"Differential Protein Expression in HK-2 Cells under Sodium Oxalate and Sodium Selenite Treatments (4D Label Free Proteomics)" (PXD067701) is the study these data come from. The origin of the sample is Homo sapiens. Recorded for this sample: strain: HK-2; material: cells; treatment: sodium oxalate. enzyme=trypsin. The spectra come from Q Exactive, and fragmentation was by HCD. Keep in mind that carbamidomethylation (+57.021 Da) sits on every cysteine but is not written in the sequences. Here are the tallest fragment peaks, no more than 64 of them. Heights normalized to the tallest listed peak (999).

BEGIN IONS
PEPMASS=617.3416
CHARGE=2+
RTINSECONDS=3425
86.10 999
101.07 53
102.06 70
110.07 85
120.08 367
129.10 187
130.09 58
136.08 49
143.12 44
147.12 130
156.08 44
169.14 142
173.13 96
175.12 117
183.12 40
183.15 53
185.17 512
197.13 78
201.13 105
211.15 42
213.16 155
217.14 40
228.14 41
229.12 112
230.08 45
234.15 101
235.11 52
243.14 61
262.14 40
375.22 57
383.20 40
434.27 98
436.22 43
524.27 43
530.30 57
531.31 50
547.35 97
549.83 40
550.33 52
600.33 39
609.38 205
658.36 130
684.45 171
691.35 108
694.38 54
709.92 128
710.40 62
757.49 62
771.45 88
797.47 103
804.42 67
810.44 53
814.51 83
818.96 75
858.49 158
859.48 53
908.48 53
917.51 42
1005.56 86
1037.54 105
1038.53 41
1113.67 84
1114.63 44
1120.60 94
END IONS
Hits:
- IDFSLQNQLR - good
PTMs: none | Molecular formula: C54H88N16O17 | Calculated monoisotopic mass: 1232.6513 Da | Precursor error: +14.0 ppm | Cleavages seen: 7 of 9 | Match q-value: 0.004 | Source protein: Protein flightless-1 homolog (FLII, Q13045) | Organism: Homo sapiens | Residues whose order the peaks leave open: N7-L9
Labelled peaks:
175.12  y1
530.30  y4
658.36  y5
771.45  y6
858.49  y7
1005.56  y8
1120.60  y9
229.12  b2
201.13  a2
86.10  imm. L/I
101.07  imm. Q
120.08  imm. F